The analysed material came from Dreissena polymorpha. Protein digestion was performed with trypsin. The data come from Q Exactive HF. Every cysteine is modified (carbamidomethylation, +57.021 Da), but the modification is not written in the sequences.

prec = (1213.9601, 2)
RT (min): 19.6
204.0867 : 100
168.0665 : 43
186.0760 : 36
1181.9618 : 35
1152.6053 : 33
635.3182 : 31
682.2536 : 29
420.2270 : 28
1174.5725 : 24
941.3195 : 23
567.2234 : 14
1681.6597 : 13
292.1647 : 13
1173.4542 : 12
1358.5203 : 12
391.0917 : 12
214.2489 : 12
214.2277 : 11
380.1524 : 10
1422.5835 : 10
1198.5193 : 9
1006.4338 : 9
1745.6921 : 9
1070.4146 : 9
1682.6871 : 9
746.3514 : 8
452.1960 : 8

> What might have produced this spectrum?
YKCDDGSDQCQCM[Oxidation]QSQCIK 99%

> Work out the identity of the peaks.
1181.9618 [p-CH4SO²⁺] | 635.3182 [y_5] | 682.2536 [b_5] | 420.2270 [y_3] | 941.3195 [b_8] | 567.2234 [b_4] | 292.1647 [b_2] | 1358.5203 [y_10] | 391.0917 [internal CDD] | 1422.5835 [y_11-CH4SO] | 1198.5193 [y_9] | 1745.6921 [y_14] | 746.3514 [y_6-NH3] | 452.1960 [b_3]

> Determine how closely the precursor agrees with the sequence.
The m/z should be 1213.9605 in theory, so the error is -0.4 ppm.

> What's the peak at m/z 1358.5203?
The annotation at m/z 1358.5203 is y_10, which stands for the last 10 residues (CQCMQSQCIK), charge 1+.

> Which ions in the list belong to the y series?
y3, y5, y9, y10 and y14.